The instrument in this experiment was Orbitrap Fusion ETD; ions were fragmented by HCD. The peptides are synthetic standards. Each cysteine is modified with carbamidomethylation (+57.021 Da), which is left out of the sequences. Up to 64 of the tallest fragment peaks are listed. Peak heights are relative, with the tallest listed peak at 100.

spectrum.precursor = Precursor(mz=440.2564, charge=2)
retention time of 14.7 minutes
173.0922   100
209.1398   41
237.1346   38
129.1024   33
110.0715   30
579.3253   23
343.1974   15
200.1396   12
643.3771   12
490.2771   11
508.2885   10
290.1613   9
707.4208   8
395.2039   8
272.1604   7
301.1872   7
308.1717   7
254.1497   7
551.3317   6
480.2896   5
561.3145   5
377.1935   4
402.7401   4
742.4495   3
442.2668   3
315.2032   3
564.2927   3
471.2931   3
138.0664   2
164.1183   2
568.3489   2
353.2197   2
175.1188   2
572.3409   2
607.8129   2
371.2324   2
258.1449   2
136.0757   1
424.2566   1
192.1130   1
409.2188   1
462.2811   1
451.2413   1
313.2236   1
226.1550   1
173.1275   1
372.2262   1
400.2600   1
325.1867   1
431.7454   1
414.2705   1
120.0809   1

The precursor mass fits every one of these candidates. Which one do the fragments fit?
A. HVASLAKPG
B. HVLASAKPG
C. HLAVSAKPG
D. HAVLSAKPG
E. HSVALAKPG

Option A. The counts of b and y ions that match are 13 for A, 11 for B, 9 for C, 11 for D and 10 for E.

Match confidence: near certain
Assigned peaks: immonium H = 110.0715, y(2) = 173.0922, internal-AK = 200.1396, a(2) = 209.1398, internal-KP = 226.1550, b(2) = 237.1346, internal-ASL-H2O = 254.1497, internal-VAS = 258.1449, internal-ASL = 272.1604, y(3) = 301.1872, b(3) = 308.1717, internal-LAK = 313.2236, internal-ASLA = 343.1974, internal-VASL = 371.2324, y(4) = 372.2262, b(4)-H2O = 377.1935, b(4) = 395.2039, internal-SLAK = 400.2600, b(8)++ = 402.7401, p-NH3++ = 431.7454, a(5) = 480.2896, b(5)-H2O = 490.2771, b(5) = 508.2885, a(6) = 551.3317, b(6)-H2O = 561.3145, y(6) = 572.3409, b(6) = 579.3253, y(7) = 643.3771, b(7) = 707.4208, y(8) = 742.4495